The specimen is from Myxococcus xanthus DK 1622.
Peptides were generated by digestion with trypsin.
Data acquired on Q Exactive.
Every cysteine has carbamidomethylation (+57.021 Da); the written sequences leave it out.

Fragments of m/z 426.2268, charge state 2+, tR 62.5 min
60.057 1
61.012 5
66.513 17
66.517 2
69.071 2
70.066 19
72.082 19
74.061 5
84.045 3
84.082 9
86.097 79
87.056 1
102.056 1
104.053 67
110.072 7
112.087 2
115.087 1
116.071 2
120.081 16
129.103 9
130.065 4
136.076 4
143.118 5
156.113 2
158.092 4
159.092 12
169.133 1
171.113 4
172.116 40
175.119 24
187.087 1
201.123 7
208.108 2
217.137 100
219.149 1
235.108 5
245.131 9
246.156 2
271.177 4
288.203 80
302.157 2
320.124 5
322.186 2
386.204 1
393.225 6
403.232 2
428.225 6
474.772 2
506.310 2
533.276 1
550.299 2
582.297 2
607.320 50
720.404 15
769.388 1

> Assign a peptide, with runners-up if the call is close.
MLGFDIR
Conf.: 0.99

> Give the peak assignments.
* 175.119 = y1
* 288.203 = y2
* 403.232 = y3
* 550.299 = y4
* 607.320 = y5
* 720.404 = y6
* 245.131 = b2
* 158.092 = y1-NH3
* 271.177 = y2-NH3
* 386.204 = y3-NH3
* 533.276 = y4-NH3
* 217.137 = a2
* 143.118 = internal-LG-CO
* 171.113 = internal-LG
* 320.124 = internal-GFD
* 86.097 = Imm-L/I
* 104.053 = Imm-M
* 112.087 = Imm-R-NH3
* 120.081 = Imm-F